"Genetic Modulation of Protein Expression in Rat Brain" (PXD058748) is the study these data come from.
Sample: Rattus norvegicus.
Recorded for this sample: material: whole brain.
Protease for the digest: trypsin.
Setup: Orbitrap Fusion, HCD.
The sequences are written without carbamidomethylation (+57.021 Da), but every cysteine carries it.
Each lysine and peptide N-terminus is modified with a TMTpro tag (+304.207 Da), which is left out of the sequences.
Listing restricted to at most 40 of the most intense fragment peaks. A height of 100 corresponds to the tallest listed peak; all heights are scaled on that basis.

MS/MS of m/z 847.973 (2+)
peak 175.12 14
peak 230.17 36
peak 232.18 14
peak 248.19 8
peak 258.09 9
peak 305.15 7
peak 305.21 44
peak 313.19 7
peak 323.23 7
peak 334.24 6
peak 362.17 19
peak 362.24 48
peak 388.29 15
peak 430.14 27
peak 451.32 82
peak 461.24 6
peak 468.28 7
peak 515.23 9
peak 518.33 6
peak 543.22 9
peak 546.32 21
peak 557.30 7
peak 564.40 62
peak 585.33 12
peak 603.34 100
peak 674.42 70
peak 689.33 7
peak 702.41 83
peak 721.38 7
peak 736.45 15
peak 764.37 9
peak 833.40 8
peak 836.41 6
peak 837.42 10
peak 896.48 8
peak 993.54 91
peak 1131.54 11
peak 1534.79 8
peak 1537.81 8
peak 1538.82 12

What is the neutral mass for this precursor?
Taking the proton mass 1.00728 off the m/z and then multiplying by 2 gives 1693.931 Da.

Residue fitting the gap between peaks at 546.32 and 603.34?
The gap is 57.02, which matches glycine (G), residue mass 57.02.

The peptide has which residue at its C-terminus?
Lysine (K).

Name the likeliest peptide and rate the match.
  GPSGVPCGDIK, probability 99%

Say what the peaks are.
451.32 = y1 +K, 564.40 = y2 +I, 736.45 = y4 +GD, 896.48 = y5 +C, 993.54 = y6 +P, 362.24 = b1 +G, 546.32 = b3 +PS, 603.34 = b4 +G, 702.41 = b5 +V, 1131.54 = b9, 585.33 = b4-18, 334.24 = a1, 518.33 = a3, 674.42 = a5, 258.09 = int. PC, 430.14 = int. PCGD, 543.22 = int. PCGDI, 305.21 = whole tag

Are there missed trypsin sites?
None.

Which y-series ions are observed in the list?
y1, y2, y4, y5 and y6.